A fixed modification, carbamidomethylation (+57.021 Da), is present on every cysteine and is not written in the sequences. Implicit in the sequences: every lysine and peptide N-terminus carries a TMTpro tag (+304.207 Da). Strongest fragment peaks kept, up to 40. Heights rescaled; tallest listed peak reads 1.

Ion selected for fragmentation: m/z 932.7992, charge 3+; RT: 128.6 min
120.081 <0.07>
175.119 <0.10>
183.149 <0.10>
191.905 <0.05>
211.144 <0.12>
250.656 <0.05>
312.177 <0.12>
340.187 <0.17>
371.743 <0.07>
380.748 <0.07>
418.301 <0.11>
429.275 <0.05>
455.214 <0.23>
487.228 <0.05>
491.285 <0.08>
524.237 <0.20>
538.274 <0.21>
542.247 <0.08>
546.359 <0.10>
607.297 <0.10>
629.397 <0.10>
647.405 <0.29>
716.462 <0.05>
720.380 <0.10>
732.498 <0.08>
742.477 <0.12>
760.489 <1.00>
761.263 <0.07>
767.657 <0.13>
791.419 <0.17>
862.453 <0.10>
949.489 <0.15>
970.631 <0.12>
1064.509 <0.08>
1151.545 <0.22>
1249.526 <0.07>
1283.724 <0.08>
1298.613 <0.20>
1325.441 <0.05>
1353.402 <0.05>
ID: LQTLPLEDSVFSDSAAIS(ph)PEHR [high, 99%]
Calculated mass: 2795.3703 Da
Precursor mass error: +1.9 ppm
Matched intensity: 86%
Protein: Connector enhancer of kinase suppressor of ras 2 (Cnksr2, Q80YA9)
Species: Mus musculus
Peptide ends: one end was not made by the enzyme
Order taken from the database: P5-L6, E7-F11, S12-D13, S14-S18, P19-E20
Fragment annotation: 760.489 b4 | 647.405 b3 | 455.214 int PLED | 1151.545 y11-H3PO4 | 538.274 y4 | 1298.613 y12-H3PO4 | 524.237 y9++ | 340.187 int PLE | 791.419 y7-H3PO4 | 949.489 y9-H3PO4 | 312.177 y2 | 742.477 b4-H2O | 970.631 b6 | 211.144 int LP | 418.301 b1 | 183.149 int LP-CO | 720.380 y6-H3PO4 | 862.453 y8-H3PO4 | 546.359 b2 | 607.297 y5-H3PO4 | 175.119 y1 | 629.397 b3-H2O | 1064.509 y10-H3PO4 | 732.498 a4 | 1283.724 b9-H2O | 542.247 int PLEDS | 120.081 imm. F | 1249.526 y11

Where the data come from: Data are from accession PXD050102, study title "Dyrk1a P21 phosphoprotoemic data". Sample from Mus musculus. The sample: material: whole brain; time: postnatal day 21; extract: phosphopeptide immunoaffinity enrichment. The sample was digested using trypsin. The spectra come from Orbitrap Fusion, and fragmentation was by HCD.